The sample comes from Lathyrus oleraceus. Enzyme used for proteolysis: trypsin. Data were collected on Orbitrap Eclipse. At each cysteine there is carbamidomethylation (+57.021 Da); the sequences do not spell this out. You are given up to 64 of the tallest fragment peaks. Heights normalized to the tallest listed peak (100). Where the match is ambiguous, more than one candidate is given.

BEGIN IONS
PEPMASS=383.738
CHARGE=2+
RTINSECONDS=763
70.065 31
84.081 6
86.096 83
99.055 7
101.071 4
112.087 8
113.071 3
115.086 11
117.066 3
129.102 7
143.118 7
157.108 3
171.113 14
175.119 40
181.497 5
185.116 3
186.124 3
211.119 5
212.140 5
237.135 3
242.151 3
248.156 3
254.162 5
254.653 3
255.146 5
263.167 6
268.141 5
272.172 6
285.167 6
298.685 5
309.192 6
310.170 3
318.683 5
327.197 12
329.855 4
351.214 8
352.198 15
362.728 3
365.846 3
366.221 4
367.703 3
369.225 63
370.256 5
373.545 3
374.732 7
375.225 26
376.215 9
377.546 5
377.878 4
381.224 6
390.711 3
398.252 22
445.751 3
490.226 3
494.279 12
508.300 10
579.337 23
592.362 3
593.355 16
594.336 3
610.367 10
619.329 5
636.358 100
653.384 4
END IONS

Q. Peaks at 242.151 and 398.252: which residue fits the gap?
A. Subtraction gives 156.101, which matches the residue mass of arginine (R) (156.101).

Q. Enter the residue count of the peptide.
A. The peptide is 7 residues long.

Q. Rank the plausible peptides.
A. LGARPPR
Match confidence: secure, 99%
Could also be: n/a

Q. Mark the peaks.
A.
70.065 imm(P)
86.096 imm(L/I)
112.087 imm(R-NH3)
143.118 a2
157.108 y1-H2O
171.113 b2
175.119 y1
242.151 b3
248.156 b5²⁺
254.162 y2-H2O
254.653 y4-NH3²⁺
255.146 y2-NH3
263.167 y4²⁺
272.172 y2
285.167 internal GAR
298.685 y5²⁺
318.683 y6-NH3²⁺
327.197 y6²⁺
351.214 y3-H2O
352.198 y3-NH3
369.225 y3
370.256 a4
374.732 parent-H2O²⁺
375.225 parent-NH3²⁺
381.224 b4-NH3
398.252 b4
508.300 y4-NH3
579.337 y5-NH3
592.362 b6
636.358 y6-NH3
653.384 y6

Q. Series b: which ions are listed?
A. b2, b3, b4, b5 and b6.